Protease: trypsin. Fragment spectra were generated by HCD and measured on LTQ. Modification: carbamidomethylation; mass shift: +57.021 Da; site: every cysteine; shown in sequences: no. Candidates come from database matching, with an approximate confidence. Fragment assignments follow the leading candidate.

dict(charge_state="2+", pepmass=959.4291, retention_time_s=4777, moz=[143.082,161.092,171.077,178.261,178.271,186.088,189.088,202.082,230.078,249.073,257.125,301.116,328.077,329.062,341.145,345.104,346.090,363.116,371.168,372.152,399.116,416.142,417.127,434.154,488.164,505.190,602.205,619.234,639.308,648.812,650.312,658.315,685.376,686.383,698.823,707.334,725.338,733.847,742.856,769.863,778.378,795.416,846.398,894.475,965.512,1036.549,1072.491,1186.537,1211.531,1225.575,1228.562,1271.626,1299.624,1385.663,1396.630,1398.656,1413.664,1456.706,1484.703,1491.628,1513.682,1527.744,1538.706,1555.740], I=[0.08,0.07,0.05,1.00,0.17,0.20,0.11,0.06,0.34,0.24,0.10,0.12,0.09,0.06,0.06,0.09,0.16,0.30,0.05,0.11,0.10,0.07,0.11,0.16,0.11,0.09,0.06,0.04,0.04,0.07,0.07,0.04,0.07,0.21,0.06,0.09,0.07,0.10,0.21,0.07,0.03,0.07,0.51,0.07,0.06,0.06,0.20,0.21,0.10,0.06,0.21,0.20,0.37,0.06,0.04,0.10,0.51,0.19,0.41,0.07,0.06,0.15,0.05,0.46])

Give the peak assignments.
1413.66 (b13+), 846.40 (b8+), 1555.74 (b15+), 1484.70 (b14+), 1299.62 (b12+), 230.08 (ND internal), 363.12 (y3+), 249.07 (y2+), 1228.56 (y11+), 1186.54 (b11+), 742.86 (b14++), 186.09 (NA internal), 1072.49 (b10+), 1271.63 (a12+), 1456.71 (a14+), 346.09 (y3-NH3+), 434.15 (y4+), 1527.74 (a15+), 301.12 (AND internal), 189.09 (b2+), 372.15 (AAND internal), 488.16 (y5-NH3+), 417.13 (y4-NH3+), 257.13 (NAA internal), 733.85 (b14-H2O++), 1211.53 (y11-NH3+), 1398.66 (y13+), 505.19 (y5+), 707.33 (b13++), 345.10 (y3-H2O+), 143.08 (AA internal), 650.31 (b12++), 161.09 (a2+), 769.86 (b15-NH3++), 416.14 (y4-H2O+), 1385.66 (a13+), 698.82 (b13-NH3++), 341.15 (PEN internal), 202.08 (ND-CO internal), 1513.68 (y14+), 602.21 (y6-NH3+), 1538.71 (b15-NH3+), 371.17 (NAAN internal), 171.08 (b2-H2O+), 639.31 (PENLNA internal), 619.23 (y6+), 1396.63 (b13-NH3+), 778.38 (b15++)

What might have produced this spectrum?
TSTDDGIRPENLNAANDD, 99%

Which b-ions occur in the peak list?
b2, b8, b10, b11, b12, b13, b14 and b15.

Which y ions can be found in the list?
y2, y3, y4, y5, y6, y11, y13 and y14.